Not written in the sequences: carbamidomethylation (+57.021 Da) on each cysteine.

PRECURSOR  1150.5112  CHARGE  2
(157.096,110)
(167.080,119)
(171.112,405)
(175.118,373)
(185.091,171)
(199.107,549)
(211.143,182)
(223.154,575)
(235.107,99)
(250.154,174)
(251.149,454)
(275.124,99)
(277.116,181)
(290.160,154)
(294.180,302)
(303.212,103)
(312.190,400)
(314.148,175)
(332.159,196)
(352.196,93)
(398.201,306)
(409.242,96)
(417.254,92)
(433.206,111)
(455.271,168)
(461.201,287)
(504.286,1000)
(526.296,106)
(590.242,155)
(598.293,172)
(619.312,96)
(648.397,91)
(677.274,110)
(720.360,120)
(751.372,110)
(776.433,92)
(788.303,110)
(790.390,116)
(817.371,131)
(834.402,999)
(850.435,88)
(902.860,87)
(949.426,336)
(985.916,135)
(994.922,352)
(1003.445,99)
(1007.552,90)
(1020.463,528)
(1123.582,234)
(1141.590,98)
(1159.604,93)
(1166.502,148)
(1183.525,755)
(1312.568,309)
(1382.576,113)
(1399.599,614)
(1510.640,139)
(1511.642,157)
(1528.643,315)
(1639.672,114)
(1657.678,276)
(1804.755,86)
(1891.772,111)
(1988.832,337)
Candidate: TPLPSFEESEYADNTDSNKR - 99%
Elemental formula: C97H146N26O39 | Theoretical neutral mass: 2299.0240 Da | Mass error: -7.0 ppm | Backbone bonds with an ion: 18 of 19 | From protein: DinB-like domain-containing protein (Fjoh_2807, A5FG32) | Location: 88-107 | Precursor neutral mass: 2299.008 Da
Interpreted peaks:
* 157.10 = internal PS-CO
* 167.08 = internal PS-H2O
* 171.11 = a2+
* 175.12 = y1+
* 185.09 = internal PS
* 199.11 = b2+
* 211.14 = internal PL
* 235.11 = internal SF
* 277.12 = internal FE
* 294.18 = b3-H2O+
* 303.21 = y2+
* 312.19 = b3+
* 314.15 = internal PSF-H2O
* 332.16 = internal PSF
* 409.24 = b4+
* 417.25 = y3+
* 461.20 = internal PSFE
* 504.29 = y4+
* 590.24 = internal PSFEE
* 619.31 = y5+
* 677.27 = internal PSFEES
* 720.36 = y6+
* 817.37 = y7-NH3+
* 834.40 = y7+
* 949.43 = y8+
* 985.92 = y17-H2O++
* 994.92 = y17++
* 1003.45 = y9-NH3+
* 1020.46 = y9+
* 1166.50 = y10-NH3+
* 1183.53 = y10+
* 1312.57 = y11+
* 1382.58 = y12-NH3+
* 1399.60 = y12+
* 1510.64 = y13-H2O+
* 1511.64 = y13-H2O+ iso1
* 1528.64 = y13+
* 1639.67 = y14-H2O+
* 1657.68 = y14+
* 1804.76 = y15+
* 1891.77 = y16+
* 1988.83 = y17+

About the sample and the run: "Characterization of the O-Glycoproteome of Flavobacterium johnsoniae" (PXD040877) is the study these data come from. The sample comes from Flavobacterium johnsoniae UW101. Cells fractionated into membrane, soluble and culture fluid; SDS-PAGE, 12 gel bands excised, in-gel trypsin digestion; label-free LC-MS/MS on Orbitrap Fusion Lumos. enzyme=trypsin. The data come from Orbitrap Fusion Lumos.